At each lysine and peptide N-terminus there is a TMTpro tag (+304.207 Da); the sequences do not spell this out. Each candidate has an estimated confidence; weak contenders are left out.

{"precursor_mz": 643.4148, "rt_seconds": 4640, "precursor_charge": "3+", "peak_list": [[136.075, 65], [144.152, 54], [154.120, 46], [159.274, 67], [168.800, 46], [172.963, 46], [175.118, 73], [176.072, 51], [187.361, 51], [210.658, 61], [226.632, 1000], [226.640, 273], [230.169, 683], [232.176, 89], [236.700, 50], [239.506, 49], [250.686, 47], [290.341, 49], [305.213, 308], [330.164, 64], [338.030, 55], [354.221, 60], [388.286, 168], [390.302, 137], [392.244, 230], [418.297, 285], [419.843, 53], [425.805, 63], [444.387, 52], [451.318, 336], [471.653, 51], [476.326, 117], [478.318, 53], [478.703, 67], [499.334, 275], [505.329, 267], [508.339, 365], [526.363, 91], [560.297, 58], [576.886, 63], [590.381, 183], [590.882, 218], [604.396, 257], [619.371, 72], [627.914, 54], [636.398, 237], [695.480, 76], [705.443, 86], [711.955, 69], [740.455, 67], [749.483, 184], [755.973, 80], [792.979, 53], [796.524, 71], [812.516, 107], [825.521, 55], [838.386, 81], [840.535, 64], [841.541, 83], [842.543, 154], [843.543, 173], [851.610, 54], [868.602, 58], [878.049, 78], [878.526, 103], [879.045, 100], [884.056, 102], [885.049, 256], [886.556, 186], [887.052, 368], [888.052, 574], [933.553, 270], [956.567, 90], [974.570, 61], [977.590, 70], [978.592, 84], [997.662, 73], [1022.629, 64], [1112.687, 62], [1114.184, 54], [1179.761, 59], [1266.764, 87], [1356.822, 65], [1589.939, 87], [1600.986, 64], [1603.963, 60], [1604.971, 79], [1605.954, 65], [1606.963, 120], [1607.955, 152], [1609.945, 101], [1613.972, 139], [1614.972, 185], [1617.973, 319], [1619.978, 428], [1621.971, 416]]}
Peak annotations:
- 451.318: y_1 +K
- 508.339: y_2 +G
- 636.398: y_3 +Q
- 749.483: y_4 +L
- 878.526: y_5 +E
- 977.590: y_6 +V
- 755.973: y_8 2+ +KT
- 418.297: b_1 +I
- 425.805: b_2 2+ +K
- 476.326: b_3 2+ +T
- 1179.761: b_5 +VE
- 590.381: b_5 2+
- 619.371: y_3-NH3
- 390.302: a_1
- 305.213: intact tag
- 590.882: b_5 2+ iso1
- 978.592: y_6 iso1
Best candidate: IKTVELQGK, probability 99%
Molecular formula: C69[13C]21H157N15[15N]6O23
Calculated monoisotopic mass: 1927.2288 Da
Explained intensity: 21%
From protein: Ras-related protein Rab-10 (Rab10, P61027)
Residues: 48-56
Organism: Mus musculus
Order not fixed by the main ion series: none

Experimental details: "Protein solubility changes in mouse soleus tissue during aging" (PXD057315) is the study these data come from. Source organism: Mus musculus. Experimental condition: run type: fraction series; material: soleus muscle; fraction: 30. The digestion used trypsin. Acquisition details: instrument Orbitrap Exploris 480, fragmentation HCD.